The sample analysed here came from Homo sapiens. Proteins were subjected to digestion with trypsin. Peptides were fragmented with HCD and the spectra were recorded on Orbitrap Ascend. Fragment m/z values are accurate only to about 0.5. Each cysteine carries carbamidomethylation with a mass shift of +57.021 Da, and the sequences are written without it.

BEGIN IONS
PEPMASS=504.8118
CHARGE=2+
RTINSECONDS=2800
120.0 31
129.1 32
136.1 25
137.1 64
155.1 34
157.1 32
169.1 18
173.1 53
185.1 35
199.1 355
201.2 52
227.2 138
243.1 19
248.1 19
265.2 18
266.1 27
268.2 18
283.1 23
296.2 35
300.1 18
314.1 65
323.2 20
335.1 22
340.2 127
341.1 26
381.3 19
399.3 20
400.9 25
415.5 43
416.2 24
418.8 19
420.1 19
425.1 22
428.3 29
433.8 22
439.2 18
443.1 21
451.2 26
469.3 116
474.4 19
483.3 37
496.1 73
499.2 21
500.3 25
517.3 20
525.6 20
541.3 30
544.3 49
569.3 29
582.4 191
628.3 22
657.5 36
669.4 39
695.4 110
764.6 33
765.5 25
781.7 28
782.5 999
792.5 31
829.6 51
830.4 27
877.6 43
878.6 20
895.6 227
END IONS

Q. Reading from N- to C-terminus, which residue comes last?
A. Lysine, i.e. K.

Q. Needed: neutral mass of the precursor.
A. In daltons, 1007.609, from (m/z − 1.00728) × 2.

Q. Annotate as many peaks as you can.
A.
137.1	y1-H2O
155.1	y1
199.1	a2
227.2	b2
266.1	y2-NH3
283.1	y2
296.2	b3-H2O
314.1	b3
340.2	y3
451.2	y4-H2O
469.3	y4
582.4	y5
669.4	b6
695.4	y6
782.5	y7
877.6	y8-H2O
878.6	y8-H2O iso1
895.6	y8

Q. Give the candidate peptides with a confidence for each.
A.
1. ILSLLEGQK[+8.0142] (0.99)

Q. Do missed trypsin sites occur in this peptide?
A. No site was missed.

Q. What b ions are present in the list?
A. b2, b3 and b6.